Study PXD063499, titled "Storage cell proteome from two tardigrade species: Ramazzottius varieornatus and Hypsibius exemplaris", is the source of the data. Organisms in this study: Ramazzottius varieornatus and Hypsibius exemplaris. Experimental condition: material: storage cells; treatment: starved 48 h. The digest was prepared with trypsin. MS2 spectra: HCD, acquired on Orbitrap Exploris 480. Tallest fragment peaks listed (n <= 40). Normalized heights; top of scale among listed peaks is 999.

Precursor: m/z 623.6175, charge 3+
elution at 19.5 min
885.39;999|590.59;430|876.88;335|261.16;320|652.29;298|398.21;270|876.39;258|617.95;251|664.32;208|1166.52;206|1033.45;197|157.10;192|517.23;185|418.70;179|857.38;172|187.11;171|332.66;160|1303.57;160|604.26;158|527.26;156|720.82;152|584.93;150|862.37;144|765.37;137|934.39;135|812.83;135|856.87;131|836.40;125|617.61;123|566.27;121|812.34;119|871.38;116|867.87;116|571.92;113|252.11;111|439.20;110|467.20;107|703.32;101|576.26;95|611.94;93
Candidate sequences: {"VGGNTHHGSADATHEHNK": 0.99}
Modifications: none
Monoisotopic mass: 1867.8310 Da
Mass error: -0.2 ppm
Cleavages seen: 11 of 17
From protein: Uncharacterized protein (RvY_00942-1, A0A1D1UEJ7)
Protein positions: 220-237
Protein's organism: Ramazzottius varieornatus
Observed mass: 1867.831 Da
Order not fixed by the main ion series: G3-T5, G8-D11, N17-K18
Assigned peaks: b2 157.10, internal HN 252.11, y2 261.16, y5^2 332.66, y3 398.21, y7^2 418.70, b11^2 517.23, y4 527.26, b6 566.27, y17^3 590.59, precursor-H2O^3 617.61, precursor-NH3^3 617.95, y12^2 652.29, y5 664.32, b7 703.32, y13^2 720.82, y6 765.37, y7 836.40, y17-H2O^2 876.39, y17-NH3^2 876.88, y17^2 885.39, b11 1033.45, y11 1166.52, y12 1303.57